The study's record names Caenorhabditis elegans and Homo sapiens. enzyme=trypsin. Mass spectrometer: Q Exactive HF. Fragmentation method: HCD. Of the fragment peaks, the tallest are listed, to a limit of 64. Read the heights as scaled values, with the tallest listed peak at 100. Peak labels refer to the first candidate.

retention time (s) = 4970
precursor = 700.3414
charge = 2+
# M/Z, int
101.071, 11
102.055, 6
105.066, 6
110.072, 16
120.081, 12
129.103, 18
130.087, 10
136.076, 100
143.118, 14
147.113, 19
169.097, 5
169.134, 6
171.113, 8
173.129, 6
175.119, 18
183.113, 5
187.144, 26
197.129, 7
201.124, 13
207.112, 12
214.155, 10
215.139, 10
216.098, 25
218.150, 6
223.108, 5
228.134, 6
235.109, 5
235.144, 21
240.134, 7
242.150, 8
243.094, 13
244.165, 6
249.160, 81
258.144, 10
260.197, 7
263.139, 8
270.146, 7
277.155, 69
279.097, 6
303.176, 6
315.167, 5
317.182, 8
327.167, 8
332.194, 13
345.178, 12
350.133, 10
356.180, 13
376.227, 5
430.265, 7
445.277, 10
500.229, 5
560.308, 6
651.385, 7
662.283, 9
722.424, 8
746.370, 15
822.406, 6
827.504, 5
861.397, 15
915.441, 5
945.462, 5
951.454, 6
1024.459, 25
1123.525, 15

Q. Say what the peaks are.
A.
  147.113 y1 +K
  218.150 y2 +A
  332.194 y3 +N
  445.277 y4 +L
  560.308 y5 +D
  345.178 y6++ +E
  746.370 y7 +G
  861.397 y8 +D
  1024.459 y9 +Y
  1123.525 y10 +V
  277.155 b2 +IY
  376.227 b3 +V
  129.103 y1-H2O
  130.087 y1-NH3
  201.124 y2-NH3
  315.167 y3-NH3
  249.160 a2
  228.134 int LN
  235.144 int YV-CO
  263.139 int YV
  279.097 int YD
  102.055 E immonium
  136.076 Y immonium

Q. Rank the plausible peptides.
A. IYVYDGEDLNAK
How sure: 0.99
Alternatives: n/a

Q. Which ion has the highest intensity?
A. m/z 136.076 is labelled Y immonium, which refers to the immonium ion of tyrosine.

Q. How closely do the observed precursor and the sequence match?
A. Since the calculated m/z is 700.3406, the error works out to +1.1 ppm.

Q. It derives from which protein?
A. CUB-like domain-containing protein (CELE_F53C11.1, Q93765, Caenorhabditis elegans), residues 177 to 188.

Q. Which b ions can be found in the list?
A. b2 and b3.